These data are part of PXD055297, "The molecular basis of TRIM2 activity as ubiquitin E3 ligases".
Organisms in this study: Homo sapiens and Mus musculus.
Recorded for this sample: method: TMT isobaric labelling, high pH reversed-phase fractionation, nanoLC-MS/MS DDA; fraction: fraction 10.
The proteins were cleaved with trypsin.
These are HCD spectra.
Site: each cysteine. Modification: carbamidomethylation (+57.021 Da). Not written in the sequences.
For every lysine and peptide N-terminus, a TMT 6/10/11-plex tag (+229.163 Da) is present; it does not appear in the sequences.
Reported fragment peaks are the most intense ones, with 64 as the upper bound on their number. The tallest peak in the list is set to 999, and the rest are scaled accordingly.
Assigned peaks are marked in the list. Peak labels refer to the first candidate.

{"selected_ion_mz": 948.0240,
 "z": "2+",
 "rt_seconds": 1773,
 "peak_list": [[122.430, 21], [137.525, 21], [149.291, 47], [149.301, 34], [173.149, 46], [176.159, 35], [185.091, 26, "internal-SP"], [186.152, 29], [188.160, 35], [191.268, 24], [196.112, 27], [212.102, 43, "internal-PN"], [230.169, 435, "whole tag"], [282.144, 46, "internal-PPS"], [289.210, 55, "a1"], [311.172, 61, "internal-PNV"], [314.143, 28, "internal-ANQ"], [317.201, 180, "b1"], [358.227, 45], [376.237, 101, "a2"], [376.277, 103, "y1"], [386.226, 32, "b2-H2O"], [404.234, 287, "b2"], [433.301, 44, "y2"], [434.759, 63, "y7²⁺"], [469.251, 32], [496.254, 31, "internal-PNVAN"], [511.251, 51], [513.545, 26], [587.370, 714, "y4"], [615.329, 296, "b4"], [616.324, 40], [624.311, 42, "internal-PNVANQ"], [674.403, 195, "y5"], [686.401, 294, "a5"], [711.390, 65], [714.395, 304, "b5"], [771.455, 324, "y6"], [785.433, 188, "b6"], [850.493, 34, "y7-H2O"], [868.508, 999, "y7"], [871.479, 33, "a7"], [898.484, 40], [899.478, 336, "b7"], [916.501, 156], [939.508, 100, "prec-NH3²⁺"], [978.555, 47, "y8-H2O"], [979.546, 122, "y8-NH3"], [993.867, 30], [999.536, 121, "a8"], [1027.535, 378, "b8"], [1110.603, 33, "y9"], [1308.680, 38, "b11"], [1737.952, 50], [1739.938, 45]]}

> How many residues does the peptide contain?
Residue count: 15.

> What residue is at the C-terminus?
Lysine (K).

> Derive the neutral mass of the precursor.
1894.033 Da, found by subtracting 1.00728 from the m/z and multiplying the difference by 2.

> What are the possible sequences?
SSPNVANQPPSPGGK 0.99

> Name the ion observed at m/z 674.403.
That peak, m/z 674.403, is y5: the last 5 residues (SPGGK), charge 1+.

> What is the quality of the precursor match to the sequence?
That is an error of +1.1 ppm, since the calculated m/z is 948.0230.

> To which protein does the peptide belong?
Afadin (AFDN, P55196, Homo sapiens), residues 1172 to 1186; it is shared, with other genes numbering 1.